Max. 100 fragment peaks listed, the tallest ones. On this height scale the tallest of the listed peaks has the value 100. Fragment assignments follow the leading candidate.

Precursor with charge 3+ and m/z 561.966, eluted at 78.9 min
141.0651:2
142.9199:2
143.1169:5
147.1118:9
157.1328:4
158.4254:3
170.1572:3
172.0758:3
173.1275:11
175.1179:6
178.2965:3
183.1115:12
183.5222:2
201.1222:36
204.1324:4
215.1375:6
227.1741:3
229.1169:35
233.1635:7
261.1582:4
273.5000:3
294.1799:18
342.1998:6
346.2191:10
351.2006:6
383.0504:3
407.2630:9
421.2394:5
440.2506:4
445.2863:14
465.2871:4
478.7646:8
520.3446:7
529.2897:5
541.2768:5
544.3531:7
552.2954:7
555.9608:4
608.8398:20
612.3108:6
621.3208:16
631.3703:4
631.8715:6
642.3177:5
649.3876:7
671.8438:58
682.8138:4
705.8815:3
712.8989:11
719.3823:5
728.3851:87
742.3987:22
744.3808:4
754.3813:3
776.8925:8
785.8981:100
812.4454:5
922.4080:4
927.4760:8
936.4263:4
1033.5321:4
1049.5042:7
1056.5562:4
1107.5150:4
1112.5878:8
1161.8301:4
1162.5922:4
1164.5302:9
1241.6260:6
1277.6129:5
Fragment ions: 147.1118 = y1 +K | 294.1799 = y2 +F | 407.2630 = y3 +L | 204.1324 = y3++ | 520.3446 = y4 +I | 649.3876 = y5 +E | 812.4454 = y6 +Y | 927.4760 = y7 +D | 1112.5878 = y8 +K(+57.02) | 1241.6260 = y9 +E | 621.3208 = y9++ | 671.8438 = y10++ +T | 728.3851 = y11++ +L | 785.8981 = y12++ +D | 229.1169 = b2 +LD | 342.1998 = b3 +L | 1164.5302 = b9 | 1277.6129 = b10 +I | 612.3108 = y9-H2O++ | 719.3823 = y11-H2O++ | 776.8925 = y12-H2O++ | 201.1222 = a2 | 555.9608 = p-H2O+++ | 215.1375 = internal LT | 227.1741 = internal IL | 233.1635 = internal LF-CO | 261.1582 = internal LF
Candidates: {"LDLTEK(+57.02)DYEILFK": "moderate", "LDLTE(+57.02)KDYEILFK": "very low"}
Localization is not certain.
From protein: Gamma-glutamyl hydrolase (GGH, Q92820) | Residues: 76-88 | Measured neutral mass: 1682.876 Da

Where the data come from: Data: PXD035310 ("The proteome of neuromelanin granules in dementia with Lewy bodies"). This one is from Homo sapiens. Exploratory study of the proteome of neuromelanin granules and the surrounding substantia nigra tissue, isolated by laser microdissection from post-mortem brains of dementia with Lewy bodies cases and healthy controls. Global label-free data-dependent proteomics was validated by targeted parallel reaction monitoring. Enzyme: trypsin. For these measurements the instrument was Orbitrap Fusion Lumos and fragmentation was done by HCD.